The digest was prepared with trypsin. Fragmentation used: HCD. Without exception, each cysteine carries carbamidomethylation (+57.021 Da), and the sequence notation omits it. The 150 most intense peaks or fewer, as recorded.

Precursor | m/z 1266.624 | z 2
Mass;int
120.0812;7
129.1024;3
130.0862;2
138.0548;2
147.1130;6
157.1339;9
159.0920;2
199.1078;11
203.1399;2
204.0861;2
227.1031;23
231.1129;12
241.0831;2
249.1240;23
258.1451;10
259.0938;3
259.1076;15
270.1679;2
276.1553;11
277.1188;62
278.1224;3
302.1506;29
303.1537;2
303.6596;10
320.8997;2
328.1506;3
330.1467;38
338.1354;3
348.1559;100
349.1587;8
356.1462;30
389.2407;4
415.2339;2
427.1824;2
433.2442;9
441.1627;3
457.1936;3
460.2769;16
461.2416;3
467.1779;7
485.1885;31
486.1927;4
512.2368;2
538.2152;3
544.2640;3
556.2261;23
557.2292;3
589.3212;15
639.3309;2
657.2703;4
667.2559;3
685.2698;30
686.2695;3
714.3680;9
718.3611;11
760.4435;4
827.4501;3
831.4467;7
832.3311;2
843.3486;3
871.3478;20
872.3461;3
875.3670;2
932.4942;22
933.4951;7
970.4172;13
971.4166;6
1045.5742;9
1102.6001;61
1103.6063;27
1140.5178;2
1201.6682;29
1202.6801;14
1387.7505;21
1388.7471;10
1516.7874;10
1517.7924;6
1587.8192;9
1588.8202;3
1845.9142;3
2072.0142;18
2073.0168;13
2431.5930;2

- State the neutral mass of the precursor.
  2531.233 Da; that is (m/z − 1.00728) times 2.

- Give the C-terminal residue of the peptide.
  K (lysine).

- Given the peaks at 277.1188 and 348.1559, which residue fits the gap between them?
  The peaks are 71.0371 apart, matching alanine (A) with residue mass 71.0371.

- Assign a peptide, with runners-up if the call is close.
  EFAIPEEEAEWVGLTLEEAIEK
How sure: very high, 99%

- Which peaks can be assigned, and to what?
    120.08 imm. F
  129.10 y1-18
  130.09 y1-17
  147.11 y1
  159.09 imm. W
  199.11 internal-PE-28
  227.10 internal-PE
  241.08 internal-EE-18
  249.12 a2
  258.15 y2-18
  259.09 internal-EE
  259.11 b2-18
  276.16 y2
  277.12 b2
  278.12 b2 iso1
  330.15 b3-18
  338.14 internal-PEE-18
  348.16 b3
  349.16 b3 iso1
  356.15 internal-PEE
  389.24 y3
  433.24 a4
  460.28 y4
  461.24 b4
  485.19 internal-PEEE
  486.19 internal-PEEE iso1
  556.23 internal-PEEEA
  557.23 internal-PEEEA iso1
  589.32 y5
  685.27 internal-PEEEAE
  686.27 internal-PEEEAE iso1
  718.36 y6
  831.45 y7
  932.49 y8
  933.50 y8 iso1
  1045.57 y9
  1102.60 y10
  1103.61 y10 iso1
  1201.67 y11
  1202.68 y11 iso1
  1387.75 y12
  1388.75 y12 iso1
  1516.79 y13
  1517.79 y13 iso1
  1587.82 y14
  1588.82 y14 iso1
  1845.91 y16
  2072.01 y18
  2073.02 y18 iso1

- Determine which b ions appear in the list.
  b2, b3 and b4.

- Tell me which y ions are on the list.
  y1, y2, y3, y4, y5, y6, y7, y8, y9, y10, y11, y12, y13, y14, y16 and y18.

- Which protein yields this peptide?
  Large ribosomal subunit protein bL28m (MRPL28, Q13084, Homo sapiens), residues 193 to 214.